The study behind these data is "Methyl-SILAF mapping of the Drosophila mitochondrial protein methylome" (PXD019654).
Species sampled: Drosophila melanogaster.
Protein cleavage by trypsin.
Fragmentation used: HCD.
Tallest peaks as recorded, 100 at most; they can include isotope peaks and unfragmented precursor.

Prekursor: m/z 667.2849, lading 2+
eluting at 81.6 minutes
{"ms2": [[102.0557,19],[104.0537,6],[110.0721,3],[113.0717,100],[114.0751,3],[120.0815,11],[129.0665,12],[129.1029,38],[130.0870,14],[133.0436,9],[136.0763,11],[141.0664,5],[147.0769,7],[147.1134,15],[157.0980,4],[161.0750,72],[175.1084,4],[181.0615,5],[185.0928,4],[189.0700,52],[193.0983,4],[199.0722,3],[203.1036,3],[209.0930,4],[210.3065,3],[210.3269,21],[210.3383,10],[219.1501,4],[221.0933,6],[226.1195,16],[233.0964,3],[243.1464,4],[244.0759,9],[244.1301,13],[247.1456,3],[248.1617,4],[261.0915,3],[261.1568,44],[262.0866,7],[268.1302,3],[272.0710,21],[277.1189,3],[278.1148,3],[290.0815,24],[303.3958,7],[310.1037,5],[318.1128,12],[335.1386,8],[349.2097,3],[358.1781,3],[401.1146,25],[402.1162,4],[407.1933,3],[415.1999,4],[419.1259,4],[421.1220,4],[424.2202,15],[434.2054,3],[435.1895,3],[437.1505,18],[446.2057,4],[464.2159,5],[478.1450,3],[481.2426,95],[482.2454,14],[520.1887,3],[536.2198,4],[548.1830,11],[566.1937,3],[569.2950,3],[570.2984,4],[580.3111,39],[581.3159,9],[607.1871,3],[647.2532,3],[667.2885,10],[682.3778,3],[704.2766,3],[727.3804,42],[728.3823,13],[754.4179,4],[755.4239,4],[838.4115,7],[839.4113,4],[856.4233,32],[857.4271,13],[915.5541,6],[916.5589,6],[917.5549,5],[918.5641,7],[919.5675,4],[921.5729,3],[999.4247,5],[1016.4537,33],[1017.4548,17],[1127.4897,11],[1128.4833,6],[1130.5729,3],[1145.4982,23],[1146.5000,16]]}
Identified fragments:
147.1134 y1
261.1568 y2
424.2202 y3
481.2426 y4
580.3111 y5
727.3804 y6
856.4233 y7
1016.4537 y8
1145.4982 y9
189.0700 b2
318.1128 b3
478.1450 b4
607.1871 b5
129.1029 y1-H2O
130.0870 y1-NH3
243.1464 y2-H2O
244.1301 y2-NH3
407.1933 y3-NH3
464.2159 y4-NH3
838.4115 y7-H2O
999.4247 y8-NH3
1127.4897 y9-H2O
161.0750 a2
667.2885 precursor^2
157.0980 VG internal
193.0983 GY-CO internal
219.1501 FV-CO internal
221.0933 GY internal
233.0964 ME-CO internal
247.1456 FV internal
261.0915 ME internal
262.0866 EC(cam)-CO internal
272.0710 EC(cam)-H2O internal
277.1189 EF internal
278.1148 YN internal
290.0815 EC(cam) internal
335.1386 GYN internal
401.1146 EC(cam)E-H2O internal
419.1259 EC(cam)E internal
421.1220 MEC(cam) internal
434.2054 VGYN internal
437.1505 C(cam)EF internal
536.2198 C(cam)EFV internal
566.1937 EC(cam)EF internal
102.0557 imm. E
104.0537 imm. M
120.0815 imm. F
133.0436 imm. C(cam)
136.0763 imm. Y
402.1162 EC(cam)E-H2O internal isotope
482.2454 y4 isotope
581.3159 y5 isotope
728.3823 y6 isotope
839.4113 y7-H2O isotope
857.4271 y7 isotope
1017.4548 y8 isotope
1128.4833 y9-H2O isotope
1146.5000 y9 isotope
Putative peptide: GMEC(cam)EFVGYNK - firm, 99%
Modifications: carbamidomethylation on C4
Molecular formula: C57H84N14O19S2
Theoretical neutral mass: 1332.5479 Da
Error: +5.5 ppm
Matched intensity: 73%
Measured neutral mass: 1332.555 Da